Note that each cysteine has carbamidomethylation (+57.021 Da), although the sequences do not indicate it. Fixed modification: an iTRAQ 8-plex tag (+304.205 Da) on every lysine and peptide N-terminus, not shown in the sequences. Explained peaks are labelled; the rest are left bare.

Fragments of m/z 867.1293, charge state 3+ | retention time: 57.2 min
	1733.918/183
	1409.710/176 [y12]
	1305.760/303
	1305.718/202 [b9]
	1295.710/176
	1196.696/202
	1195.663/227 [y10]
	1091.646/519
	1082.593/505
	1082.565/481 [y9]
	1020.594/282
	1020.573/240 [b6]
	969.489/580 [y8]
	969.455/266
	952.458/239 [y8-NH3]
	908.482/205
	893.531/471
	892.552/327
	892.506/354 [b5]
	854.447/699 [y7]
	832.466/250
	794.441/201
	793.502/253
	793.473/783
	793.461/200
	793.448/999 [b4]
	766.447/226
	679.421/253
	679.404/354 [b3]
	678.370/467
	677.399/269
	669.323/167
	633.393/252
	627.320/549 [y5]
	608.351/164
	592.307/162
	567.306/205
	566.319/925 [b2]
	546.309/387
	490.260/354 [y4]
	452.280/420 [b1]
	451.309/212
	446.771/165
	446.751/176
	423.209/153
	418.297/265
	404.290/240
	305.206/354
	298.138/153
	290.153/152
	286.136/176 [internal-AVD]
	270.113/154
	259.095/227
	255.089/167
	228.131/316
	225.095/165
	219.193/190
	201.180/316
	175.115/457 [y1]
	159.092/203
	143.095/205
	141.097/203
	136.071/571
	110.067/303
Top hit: FNLNVQAVDVLLDNIHSIDR - almost certain
Theoretical neutral mass: 2598.4073 Da
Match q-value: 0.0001
Order taken from the database: A7-V8, N14-I15, S17-D19

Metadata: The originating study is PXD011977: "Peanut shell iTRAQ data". The sample under study is from Arachis hypogaea. Recorded for this sample: run type: fraction series; material: shell; extract: high-pH reversed-phase peptide fraction; itraq channels: mixed treatment conditions. enzyme=trypsin. Mass spectrometer used: TripleTOF 5600.